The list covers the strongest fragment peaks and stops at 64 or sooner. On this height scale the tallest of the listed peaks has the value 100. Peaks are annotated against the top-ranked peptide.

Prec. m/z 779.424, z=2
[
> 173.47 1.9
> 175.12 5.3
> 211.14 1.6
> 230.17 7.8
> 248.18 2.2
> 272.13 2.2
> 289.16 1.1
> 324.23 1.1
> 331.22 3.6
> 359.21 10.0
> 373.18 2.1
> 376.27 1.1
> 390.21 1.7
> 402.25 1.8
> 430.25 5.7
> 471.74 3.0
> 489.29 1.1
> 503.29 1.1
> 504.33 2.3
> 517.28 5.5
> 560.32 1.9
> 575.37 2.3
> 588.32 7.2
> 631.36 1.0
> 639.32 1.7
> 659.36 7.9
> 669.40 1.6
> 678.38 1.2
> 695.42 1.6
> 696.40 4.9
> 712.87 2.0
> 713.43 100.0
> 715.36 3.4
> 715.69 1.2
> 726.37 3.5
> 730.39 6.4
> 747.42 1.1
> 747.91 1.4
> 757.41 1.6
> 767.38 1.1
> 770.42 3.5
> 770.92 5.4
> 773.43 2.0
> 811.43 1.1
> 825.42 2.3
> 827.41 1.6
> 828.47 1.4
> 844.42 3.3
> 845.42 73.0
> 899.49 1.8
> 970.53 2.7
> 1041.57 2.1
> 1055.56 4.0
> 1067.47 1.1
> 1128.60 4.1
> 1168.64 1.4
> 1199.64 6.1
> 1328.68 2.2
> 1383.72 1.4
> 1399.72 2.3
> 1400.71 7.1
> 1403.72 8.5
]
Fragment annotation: 175.12 -> y1 | 289.16 -> y2 | 390.21 -> y3 | 503.29 -> y4 | 713.43 -> y6 | 899.49 -> y8 | 970.53 -> y9 | 1041.57 -> y10 | 1128.60 -> y11 | 1199.64 -> y12 | 359.21 -> b1 | 430.25 -> b2 | 517.28 -> b3 | 588.32 -> b4 | 659.36 -> b5 | 730.39 -> b6 | 845.42 -> b7 | 1055.56 -> b9 | 1168.64 -> b10 | 1383.72 -> b12 | 272.13 -> y2-NH3 | 373.18 -> y3-NH3 | 695.42 -> y6-H2O | 696.40 -> y6-NH3 | 811.43 -> y7-NH3 | 827.41 -> b7-H2O | 331.22 -> a1 | 402.25 -> a2 | 489.29 -> a3 | 560.32 -> a4 | 631.36 -> a5 | 770.42 -> parent-H2O 2+ | 770.92 -> parent-NH3 2+ | 211.14 -> internal PL | 324.23 -> internal PLL | 230.17 -> whole tag
Rank 1: [TMT6plex]-EASAAADPLLTNR - firm, 99%
Modified residues: a TMT 6/10/11-plex tag on the N-terminus
Theoretical neutral mass: 1556.8361 Da
Matched intensity: 82%
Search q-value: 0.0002
Organism: Chaetomium thermophilum
Precursor neutral mass: 1556.833 Da
Stretches of unproven order: P8-L9

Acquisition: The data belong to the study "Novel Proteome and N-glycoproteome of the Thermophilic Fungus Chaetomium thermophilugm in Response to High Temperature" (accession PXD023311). Derived from Thermochaetoides thermophila. Sample details: strain: CGMCC 3.17990; material: mycelium; medium: CCM medium; time: 3 days growth; temperature: 30, 50 and 55 °C mixed in one TMT set; fraction: 9. The sample was digested using trypsin. Instrument and fragmentation method: Q Exactive Plus, HCD.